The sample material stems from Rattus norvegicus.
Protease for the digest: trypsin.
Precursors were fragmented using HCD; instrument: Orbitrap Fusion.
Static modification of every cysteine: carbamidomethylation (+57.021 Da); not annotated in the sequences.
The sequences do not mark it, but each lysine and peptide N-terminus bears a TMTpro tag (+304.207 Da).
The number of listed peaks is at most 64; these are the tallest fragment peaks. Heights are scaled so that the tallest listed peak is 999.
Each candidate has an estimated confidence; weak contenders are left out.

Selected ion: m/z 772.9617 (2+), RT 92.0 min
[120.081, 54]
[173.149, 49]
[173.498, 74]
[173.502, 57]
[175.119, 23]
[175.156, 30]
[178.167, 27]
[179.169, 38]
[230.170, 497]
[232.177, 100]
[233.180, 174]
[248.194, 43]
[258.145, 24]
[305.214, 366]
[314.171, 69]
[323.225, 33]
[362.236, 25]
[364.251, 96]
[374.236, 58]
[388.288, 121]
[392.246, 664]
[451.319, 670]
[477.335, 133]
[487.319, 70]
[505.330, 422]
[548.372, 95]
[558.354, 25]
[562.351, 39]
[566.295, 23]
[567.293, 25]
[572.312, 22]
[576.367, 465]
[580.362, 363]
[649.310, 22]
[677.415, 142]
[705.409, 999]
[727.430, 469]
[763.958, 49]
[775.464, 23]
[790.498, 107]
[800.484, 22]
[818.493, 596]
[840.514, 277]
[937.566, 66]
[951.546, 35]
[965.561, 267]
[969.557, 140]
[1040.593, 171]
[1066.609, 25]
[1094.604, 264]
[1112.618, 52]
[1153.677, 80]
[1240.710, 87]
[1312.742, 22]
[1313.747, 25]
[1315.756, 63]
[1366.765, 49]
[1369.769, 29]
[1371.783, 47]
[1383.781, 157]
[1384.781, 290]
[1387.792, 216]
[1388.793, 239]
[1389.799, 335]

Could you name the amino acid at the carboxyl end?
K, lysine.

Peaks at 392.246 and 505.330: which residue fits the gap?
A residue mass of 113.084, that of leucine or isoleucine (L/I), matches the observed gap of 113.084.

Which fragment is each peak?
451.319 = y1+ +K, 580.362 = y2+ +E, 727.430 = y3+ +F, 840.514 = y4+ +L, 969.557 = y5+ +E, 1040.593 = y6+ +A, 1153.677 = y7+ +L, 392.246 = b1+ +S, 505.330 = b2+ +L, 576.367 = b3+ +A, 705.409 = b4+ +E, 818.493 = b5+ +L, 965.561 = b6+ +F, 1094.604 = b7+ +E, 562.351 = y2-H2O+, 951.546 = y5-H2O+, 487.319 = b2-H2O+, 558.354 = b3-H2O+, 800.484 = b5-H2O+, 364.251 = a1+, 477.335 = a2+, 548.372 = a3+, 677.415 = a4+, 790.498 = a5+, 937.566 = a6+, 1066.609 = a7+, 763.958 = parent-H2O++, 314.171 = int LAE, 120.081 = immonium F, 305.214 = cleaved tag

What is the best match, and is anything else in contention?
1. SLAELFEK [very high]